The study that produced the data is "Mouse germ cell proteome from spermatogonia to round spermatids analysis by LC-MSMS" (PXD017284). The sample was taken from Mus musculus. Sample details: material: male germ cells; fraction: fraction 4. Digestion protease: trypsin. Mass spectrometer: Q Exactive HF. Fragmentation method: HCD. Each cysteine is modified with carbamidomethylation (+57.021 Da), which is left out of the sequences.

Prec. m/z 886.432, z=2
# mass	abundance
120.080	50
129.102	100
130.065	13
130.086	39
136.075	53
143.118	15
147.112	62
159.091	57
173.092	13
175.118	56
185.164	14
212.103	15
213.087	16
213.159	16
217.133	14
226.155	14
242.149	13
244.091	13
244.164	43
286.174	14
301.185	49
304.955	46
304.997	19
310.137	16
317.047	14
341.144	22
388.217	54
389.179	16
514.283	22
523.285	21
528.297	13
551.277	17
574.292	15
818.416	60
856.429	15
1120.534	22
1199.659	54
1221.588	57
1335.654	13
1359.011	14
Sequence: PPDQLTSSGAPFWSGPK
Match confidence: almost certain
Other contenders: none in contention
Mods: none | Chemical formula: C81H118N20O25 | Intensity explained: 62% | Bond coverage: 9 of 16 | Taxon: Mus musculus
Matched peaks: {"y1-H2O": 129.102, "y1": 147.112, "y7": 818.416, "y12": 1221.588, "W immonium": 159.091, "y4": 388.217, "F immonium": 120.080, "y3": 301.185, "y2": 244.164, "y1-NH3": 130.086, "int PDQ": 341.144, "y11": 1120.534, "a5": 523.285, "b5": 551.277, "b3": 310.137, "int PD": 213.087, "y5": 574.292, "y2-H2O": 226.155, "int QL": 242.149, "int DQ": 244.091}